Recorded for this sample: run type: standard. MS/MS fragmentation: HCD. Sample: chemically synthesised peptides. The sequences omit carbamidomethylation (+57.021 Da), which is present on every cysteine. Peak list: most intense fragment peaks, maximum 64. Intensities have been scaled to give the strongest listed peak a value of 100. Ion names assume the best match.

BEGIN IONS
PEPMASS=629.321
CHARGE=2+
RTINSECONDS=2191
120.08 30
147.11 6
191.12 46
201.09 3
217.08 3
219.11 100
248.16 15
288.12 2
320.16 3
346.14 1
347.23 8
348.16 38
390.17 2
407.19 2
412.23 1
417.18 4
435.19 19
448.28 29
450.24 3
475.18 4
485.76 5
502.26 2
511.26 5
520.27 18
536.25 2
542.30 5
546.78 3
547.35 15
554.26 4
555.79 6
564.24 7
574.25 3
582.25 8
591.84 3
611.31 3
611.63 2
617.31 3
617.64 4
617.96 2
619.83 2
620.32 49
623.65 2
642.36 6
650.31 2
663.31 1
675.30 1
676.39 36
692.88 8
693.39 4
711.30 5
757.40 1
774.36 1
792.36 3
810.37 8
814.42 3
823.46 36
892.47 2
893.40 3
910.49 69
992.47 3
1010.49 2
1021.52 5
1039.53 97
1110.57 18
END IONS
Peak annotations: Imm-F 120.08 | y1 147.11 | a2 191.12 | AE internal 201.09 | ES internal 217.08 | b2 219.11 | y2 248.16 | AES internal 288.12 | a3 320.16 | y3 347.23 | b3 348.16 | a4 407.19 | y7++ 412.23 | b4-H2O 417.18 | b4 435.19 | y4 448.28 | y9-H2O++ 511.26 | y9++ 520.27 | y10-H2O++ 546.78 | y5 547.35 | a5 554.26 | y10++ 555.79 | b5-H2O 564.24 | b5 582.25 | p-H2O++ 620.32 | y6 676.39 | b6 711.30 | b7-H2O 792.36 | b7 810.37 | y7 823.46 | y8-H2O 892.47 | b8-H2O 893.40 | y8 910.49 | b9-H2O 992.47 | b9 1010.49 | y9-H2O 1021.52 | y9 1039.53 | y10 1110.57
Leading candidate: FAESFEVTVTK - 0.99
PTMs: none
Elemental formula: C58H88N12O19
Calculated monoisotopic mass: 1256.6289 Da
Intensity explained: 90%
Bond coverage: 10 of 10
Stretches of unproven order: none